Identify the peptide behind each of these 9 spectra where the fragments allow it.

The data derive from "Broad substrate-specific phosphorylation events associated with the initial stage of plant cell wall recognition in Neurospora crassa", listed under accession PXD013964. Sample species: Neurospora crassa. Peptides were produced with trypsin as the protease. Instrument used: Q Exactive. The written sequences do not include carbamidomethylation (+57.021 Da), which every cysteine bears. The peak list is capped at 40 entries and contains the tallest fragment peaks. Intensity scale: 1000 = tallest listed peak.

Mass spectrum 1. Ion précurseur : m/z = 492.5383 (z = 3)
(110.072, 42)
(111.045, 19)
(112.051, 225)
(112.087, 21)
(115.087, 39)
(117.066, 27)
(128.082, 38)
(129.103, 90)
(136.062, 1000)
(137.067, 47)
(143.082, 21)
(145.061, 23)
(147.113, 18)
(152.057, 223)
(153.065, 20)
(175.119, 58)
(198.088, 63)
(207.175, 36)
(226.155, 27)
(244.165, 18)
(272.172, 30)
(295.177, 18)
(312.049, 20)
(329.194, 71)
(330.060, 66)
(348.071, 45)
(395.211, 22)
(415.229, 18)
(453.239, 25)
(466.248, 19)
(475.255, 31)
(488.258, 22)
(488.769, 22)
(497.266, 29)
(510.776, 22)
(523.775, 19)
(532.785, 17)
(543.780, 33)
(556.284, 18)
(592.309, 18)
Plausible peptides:
- GSAAATS(+79.97)RPTS(+79.97)PGR (very low, 15%)
- GSAAATSRPT(+79.97)S(+79.97)PGR (very low, 15%)
- GS(+79.97)AAATSRPTS(+79.97)PGR (very low, 10%)
- GSAAAT(+79.97)SRPTS(+79.97)PGR (very low, 10%)
Ion assignments, taking the likeliest candidate: y_1 +R at 175.119, y_3 +PG at 329.194, b_2 +GS at 145.061, b_3-18 at 198.088, a_2 at 117.066, immonium R-17 at 112.087

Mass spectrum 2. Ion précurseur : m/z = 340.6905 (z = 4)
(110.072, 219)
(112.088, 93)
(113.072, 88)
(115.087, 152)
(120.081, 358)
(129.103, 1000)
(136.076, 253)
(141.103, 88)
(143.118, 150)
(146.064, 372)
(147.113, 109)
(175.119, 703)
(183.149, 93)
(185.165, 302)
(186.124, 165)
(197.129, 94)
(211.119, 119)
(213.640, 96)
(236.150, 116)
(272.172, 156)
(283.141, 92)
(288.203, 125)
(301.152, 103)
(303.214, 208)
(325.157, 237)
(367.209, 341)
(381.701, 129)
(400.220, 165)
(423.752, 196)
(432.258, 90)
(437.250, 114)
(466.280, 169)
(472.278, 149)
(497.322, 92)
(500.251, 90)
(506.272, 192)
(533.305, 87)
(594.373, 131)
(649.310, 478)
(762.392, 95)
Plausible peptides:
- GKDVVVLGCEKR (very high, 99%)
Ion assignments: y_1 +R at 175.119, y_2 +K at 303.214, y_3 +E at 432.258, y_5 +GC at 649.310, y_5^2 at 325.157, y_6 +L at 762.392, y_6^2 at 381.701, b_2 +GK at 186.124, b_3 +D at 301.152, b_4 +V at 400.220, b_3-18 at 283.141, immonium R-17 at 112.088

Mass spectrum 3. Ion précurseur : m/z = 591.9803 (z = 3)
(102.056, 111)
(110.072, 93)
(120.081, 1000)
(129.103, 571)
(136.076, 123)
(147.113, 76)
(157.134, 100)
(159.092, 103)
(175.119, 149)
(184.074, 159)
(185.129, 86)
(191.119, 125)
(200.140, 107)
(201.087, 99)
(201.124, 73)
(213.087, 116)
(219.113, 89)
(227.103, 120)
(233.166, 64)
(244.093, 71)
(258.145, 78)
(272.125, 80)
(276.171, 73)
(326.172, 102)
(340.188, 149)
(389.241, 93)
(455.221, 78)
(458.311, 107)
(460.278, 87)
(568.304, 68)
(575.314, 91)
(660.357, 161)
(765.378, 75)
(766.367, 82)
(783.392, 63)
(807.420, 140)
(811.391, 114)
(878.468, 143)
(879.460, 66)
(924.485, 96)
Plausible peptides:
- LDNTPELIAFAEALEK (high, 90%)
Ion assignments: y_1 +K at 147.113, y_3 +LE at 389.241, y_4 +A at 460.278, y_6 +AE at 660.357, y_7 +F at 807.420, y_8 +A at 878.468, b_7 at 783.392, y_1-18 at 129.103, y_2-18 at 258.145, b_7-18 at 765.378, b_7-17 at 766.367, a_2 at 201.124, AEA internal at 272.125, PEL internal at 340.188, immonium E at 102.056, immonium F at 120.081

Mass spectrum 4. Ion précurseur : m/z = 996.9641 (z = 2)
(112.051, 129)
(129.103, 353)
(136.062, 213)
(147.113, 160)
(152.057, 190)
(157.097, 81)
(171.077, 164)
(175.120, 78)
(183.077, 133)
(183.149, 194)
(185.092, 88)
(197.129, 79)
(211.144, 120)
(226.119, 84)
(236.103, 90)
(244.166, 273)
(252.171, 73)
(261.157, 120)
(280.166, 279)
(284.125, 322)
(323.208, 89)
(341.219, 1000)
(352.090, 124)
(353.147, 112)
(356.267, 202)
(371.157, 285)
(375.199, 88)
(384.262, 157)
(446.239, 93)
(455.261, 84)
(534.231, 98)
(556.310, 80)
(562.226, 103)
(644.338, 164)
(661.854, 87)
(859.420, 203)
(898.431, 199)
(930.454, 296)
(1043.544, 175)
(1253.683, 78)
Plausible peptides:
- (+42.01)-SATSPSS(+79.97)PLLASTDTNPPK (moderate, 65%)
- (+42.01)-S(+79.97)ATSPSSPLLASTDTNPPK (very low, 15%)
- (+42.01)-SATS(+79.97)PSSPLLASTDTNPPK (very low, 10%)
- (+42.01)-SAT(+79.97)SPSSPLLASTDTNPPK (very low, 5%)
Ion assignments, taking the likeliest candidate: y_1 +K at 147.113, y_2 +P at 244.166, y_3 +P at 341.219, y_4 +N at 455.261, y_5 +T at 556.310, y_8 +STD at 859.420, y_9 +A at 930.454, y_10 +L at 1043.544, y_12 +PL at 1253.683, y_1-18 at 129.103, y_3-18 at 323.208, y_13-98^2 at 661.854, b_2-18 at 183.077, b_3-18 at 284.125, b_4-18 at 371.157, SP-28 internal at 157.097, PL-28 internal at 183.149, SP internal at 185.092, PL internal at 211.144, PSS(+79.97) internal at 352.090, PSS(+79.97)PL internal at 562.226

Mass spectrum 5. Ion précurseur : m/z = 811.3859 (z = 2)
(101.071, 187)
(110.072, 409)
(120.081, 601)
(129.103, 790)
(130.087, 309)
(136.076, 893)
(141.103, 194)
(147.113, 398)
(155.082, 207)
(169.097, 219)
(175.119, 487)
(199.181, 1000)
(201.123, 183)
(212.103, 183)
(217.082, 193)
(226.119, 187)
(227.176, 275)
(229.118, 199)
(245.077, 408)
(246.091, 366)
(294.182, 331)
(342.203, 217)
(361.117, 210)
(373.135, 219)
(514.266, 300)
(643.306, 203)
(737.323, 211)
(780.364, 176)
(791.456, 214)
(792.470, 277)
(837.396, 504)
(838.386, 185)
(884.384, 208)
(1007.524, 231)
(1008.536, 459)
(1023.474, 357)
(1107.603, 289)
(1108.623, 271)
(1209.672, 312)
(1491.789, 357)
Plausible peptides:
- LLDEQWGHEGYFK (very high, 99%)
Ion assignments: y_1 +K at 147.113, y_2 +F at 294.182, y_4 +GY at 514.266, y_5 +E at 643.306, y_6 +H at 780.364, y_7 +G at 837.396, y_8 +W at 1023.474, b_2 +LL at 227.176, b_3 +D at 342.203, y_1-18 at 129.103, y_1-17 at 130.087, a_2 at 199.181, LD-28 internal at 201.123, DE-28 internal at 217.082, LD internal at 229.118, DE internal at 245.077, DEQ internal at 373.135, immonium Q at 101.071, immonium H at 110.072, immonium F at 120.081, immonium Y at 136.076

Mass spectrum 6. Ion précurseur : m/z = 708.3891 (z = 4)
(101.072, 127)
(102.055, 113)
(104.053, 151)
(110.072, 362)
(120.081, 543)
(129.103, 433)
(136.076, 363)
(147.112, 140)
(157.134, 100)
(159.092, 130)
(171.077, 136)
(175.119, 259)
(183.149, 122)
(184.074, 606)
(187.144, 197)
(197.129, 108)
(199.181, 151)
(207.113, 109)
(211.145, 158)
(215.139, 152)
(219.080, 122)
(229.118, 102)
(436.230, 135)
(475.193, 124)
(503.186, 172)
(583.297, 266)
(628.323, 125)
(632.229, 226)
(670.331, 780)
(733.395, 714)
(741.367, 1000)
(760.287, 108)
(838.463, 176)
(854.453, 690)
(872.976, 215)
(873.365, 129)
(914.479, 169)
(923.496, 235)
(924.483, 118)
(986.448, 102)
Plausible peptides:
- SDYHEQLILRPLPLSTLLASFNFR (very high, 99%)
Ion assignments: y_1 +R at 175.119, y_3 +NF at 436.230, y_4 +F at 583.297, y_5 +S at 670.331, y_6 +A at 741.367, y_7 +L at 854.453, b_4 at 503.186, b_5 +E at 632.229, b_6 +Q at 760.287, b_7 +L at 873.365, b_8 +I at 986.448, b_10^2 +LR at 628.323, b_12^2 +PL at 733.395, b_14^2 +PL at 838.463, b_15-18^2 at 872.976, b_16-18^2 at 923.496, a_4 at 475.193, PL-28 internal at 183.149, TL-28 internal at 187.144, TL-18 internal at 197.129, PL internal at 211.145, TL internal at 215.139, immonium Q at 101.072, immonium E at 102.055, immonium H at 110.072, immonium F at 120.081, immonium Y at 136.076

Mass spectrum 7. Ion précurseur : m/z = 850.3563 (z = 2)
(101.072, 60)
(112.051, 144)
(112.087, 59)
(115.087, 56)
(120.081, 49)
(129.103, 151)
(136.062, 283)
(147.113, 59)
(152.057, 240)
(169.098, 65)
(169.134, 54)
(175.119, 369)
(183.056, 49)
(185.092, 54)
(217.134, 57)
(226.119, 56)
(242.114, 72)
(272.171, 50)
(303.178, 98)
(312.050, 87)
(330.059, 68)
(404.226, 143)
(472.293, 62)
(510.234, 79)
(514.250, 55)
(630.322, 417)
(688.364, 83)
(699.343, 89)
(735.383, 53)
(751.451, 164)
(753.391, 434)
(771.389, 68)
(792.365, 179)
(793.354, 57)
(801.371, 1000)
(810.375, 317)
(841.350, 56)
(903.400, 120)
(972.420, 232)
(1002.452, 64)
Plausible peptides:
- SGPFGEGRDS(+79.97)PETQR (very high, 99%)
Ion assignments: y_1 +R at 175.119, y_2 +Q at 303.178, y_3 +T at 404.226, y_5 +PE at 630.322, b_3 +SGP at 242.114, b_9 at 903.400, y_6-98 at 699.343, y_9-98^2 at 514.250, b_10-98 at 972.420, p-98^2 at 801.371, p-18^2 at 841.350, immonium Q at 101.072, immonium R-17 at 112.087, immonium F at 120.081

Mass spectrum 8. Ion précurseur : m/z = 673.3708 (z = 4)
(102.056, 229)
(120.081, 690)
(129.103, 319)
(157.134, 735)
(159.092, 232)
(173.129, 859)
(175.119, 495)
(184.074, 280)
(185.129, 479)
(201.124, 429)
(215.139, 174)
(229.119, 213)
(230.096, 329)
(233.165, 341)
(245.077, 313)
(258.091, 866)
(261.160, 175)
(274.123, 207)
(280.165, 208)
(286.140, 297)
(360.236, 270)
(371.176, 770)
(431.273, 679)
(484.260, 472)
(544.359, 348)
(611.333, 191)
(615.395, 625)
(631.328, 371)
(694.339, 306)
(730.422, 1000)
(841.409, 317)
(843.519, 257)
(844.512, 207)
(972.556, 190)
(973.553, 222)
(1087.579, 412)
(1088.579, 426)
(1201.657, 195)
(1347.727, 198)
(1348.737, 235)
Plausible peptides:
- SILGDIAVLTNGTVFTDELDVKLEK (low, 60%)
Ion assignments: y_7 at 844.512, y_8 +E at 973.553, y_9 +D at 1088.579, b_2 +SI at 201.124, y_1-18 at 129.103, a_2 at 173.129, immonium E at 102.056, immonium F at 120.081

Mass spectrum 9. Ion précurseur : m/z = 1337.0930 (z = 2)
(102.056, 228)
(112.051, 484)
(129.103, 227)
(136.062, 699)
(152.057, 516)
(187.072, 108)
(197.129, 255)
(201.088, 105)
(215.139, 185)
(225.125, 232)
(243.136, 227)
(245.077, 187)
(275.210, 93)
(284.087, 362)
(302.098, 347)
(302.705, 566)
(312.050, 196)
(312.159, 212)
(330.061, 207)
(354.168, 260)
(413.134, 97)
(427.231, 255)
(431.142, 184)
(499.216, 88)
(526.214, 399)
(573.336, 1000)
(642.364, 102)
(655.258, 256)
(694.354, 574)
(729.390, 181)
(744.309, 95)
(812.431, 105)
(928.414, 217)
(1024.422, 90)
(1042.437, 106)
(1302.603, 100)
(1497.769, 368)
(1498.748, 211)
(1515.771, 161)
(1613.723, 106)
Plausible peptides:
- ELEGDEAGTGTPVDTSSVTSS(+79.97)PSNKK (high, 85%)
Ion assignments: y_2 +KK at 275.210, y_5 +PSN at 573.336, y_8 +TSS(+79.97) at 928.414, y_12 at 1302.603, b_2 +EL at 243.136, b_7 at 744.309, y_1-18 at 129.103, y_6-98 at 642.364, y_7-98 at 729.390, y_15-98 at 1515.771, b_2-18 at 225.125, b_3-18 at 354.168, b_5-18 at 526.214, b_6-18 at 655.258, b_11-18 at 1042.437, a_1 at 102.056, a_2 at 215.139, EGD-18 internal at 284.087, EGD internal at 302.098, PVD internal at 312.159, PSNK internal at 427.231, EGDE internal at 431.142